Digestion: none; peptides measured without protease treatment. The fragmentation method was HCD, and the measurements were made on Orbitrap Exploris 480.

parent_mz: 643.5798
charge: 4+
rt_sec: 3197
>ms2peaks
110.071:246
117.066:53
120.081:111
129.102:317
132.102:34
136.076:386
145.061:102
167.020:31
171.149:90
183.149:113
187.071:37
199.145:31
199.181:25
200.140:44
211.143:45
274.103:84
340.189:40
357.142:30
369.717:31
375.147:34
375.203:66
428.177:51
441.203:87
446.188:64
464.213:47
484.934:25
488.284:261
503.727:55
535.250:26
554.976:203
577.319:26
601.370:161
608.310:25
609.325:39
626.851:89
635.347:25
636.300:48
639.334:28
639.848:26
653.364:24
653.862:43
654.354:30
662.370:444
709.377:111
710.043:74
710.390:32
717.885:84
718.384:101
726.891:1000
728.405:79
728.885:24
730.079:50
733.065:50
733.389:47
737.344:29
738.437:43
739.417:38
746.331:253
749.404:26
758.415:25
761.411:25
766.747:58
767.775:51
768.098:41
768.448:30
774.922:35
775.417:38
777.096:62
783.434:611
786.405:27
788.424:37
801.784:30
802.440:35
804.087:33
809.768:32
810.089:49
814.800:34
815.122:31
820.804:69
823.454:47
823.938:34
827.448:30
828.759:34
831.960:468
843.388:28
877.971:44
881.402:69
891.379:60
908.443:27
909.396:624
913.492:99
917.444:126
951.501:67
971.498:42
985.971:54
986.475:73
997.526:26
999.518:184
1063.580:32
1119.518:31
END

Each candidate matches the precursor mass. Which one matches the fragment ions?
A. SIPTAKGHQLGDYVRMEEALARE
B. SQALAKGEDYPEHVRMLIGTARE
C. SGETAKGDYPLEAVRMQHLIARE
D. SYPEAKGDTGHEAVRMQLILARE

Answer: C
Matched fragment ions of the b and y series: 4 for A, 2 for B, 31 for C and 7 for D.

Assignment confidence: 99%
Peak assignments: y3+ +ARE (375.203), y4+ +I (488.284), y5+ +L (601.370), y6+ +H (738.437), y6++ (369.717), y8+ +MQ (997.526), y9++ +R (577.319), y10++ +V (626.851), y11++ +A (662.370), y12++ +E (726.891), y12+++ (484.934), y13++ +L (783.434), y14++ +P (831.960), y14+++ (554.976), y15++ +Y (913.492), y15+++ (609.325), y17++ +GD (999.518), y18+++ +K (709.377), y19+++ +A (733.065), y20+++ +T (766.747), y22+++ +GE (828.759), b2+ +SG (145.061), b3+ +E (274.103), b4+ +T (375.147), b5+ +A (446.188), b8+ +KGD (746.331), b9+ +Y (909.396), b10++ +P (503.727), b11+ +L (1119.518), b17++ (917.444), b18++ +H (985.971), y11-H2O++ (653.364), y11-NH3++ (653.862), y12-H2O++ (717.885), y12-NH3++ (718.384), y13-NH3++ (774.922), y14-NH3++ (823.454), b4-H2O+ (357.142), b5-H2O+ (428.177), b9-H2O+ (891.379), b17-H2O++ (908.443), a2+ (117.066), a9+ (881.402), int(PL-CO) (183.149), int(GE) (187.071), int(AK) (200.140), int(PL) (211.143), int(PLE) (340.189), int(KGDY) (464.213), immonium H (110.071), immonium Y (136.076), b18++ isotope (986.475)